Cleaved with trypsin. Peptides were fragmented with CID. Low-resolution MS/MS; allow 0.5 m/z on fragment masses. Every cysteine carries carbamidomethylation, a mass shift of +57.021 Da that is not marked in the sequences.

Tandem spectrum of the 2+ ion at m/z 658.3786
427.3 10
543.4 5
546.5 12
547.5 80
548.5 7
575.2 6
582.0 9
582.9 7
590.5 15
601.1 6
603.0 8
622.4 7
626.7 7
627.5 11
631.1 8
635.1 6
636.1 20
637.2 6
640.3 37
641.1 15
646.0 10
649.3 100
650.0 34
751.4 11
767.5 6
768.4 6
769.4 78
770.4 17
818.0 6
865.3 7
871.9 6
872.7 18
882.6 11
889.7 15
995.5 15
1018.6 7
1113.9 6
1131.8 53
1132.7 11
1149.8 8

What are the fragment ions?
{"y4": 547.5, "y7": 889.7, "y8": 1018.6, "y9": 1149.8, "b3": 427.3, "b6": 769.4, "b7": 882.6, "b8": 995.5, "b9": 1131.8, "y7-NH3": 872.7, "b6-H2O": 751.4, "precursor-H2O^2+": 649.3, "y4 13C": 548.5, "b6 13C": 770.4, "b9 13C": 1132.7}

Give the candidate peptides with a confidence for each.
R[Label:13C(6)15N(4)]MEQVDLIK[Label:13C(6)15N(2)]R[Label:13C(6)15N(4)]
Confidence: firm, 99%